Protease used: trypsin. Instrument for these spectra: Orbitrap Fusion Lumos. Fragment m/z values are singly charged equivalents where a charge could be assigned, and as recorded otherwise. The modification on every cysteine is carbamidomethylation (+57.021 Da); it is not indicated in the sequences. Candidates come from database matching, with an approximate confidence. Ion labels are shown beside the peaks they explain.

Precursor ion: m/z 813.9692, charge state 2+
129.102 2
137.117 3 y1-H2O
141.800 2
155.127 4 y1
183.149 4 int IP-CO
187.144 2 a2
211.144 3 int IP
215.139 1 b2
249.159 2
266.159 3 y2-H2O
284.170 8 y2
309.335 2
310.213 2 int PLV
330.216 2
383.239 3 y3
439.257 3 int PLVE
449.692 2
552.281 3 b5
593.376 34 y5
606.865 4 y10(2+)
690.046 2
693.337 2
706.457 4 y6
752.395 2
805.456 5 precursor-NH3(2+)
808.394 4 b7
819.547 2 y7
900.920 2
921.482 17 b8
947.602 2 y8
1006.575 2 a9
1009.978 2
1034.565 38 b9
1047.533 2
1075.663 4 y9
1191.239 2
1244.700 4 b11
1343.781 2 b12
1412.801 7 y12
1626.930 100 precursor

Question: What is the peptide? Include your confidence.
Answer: TLAEHQQLIPLVEK(+8), almost certain, 99%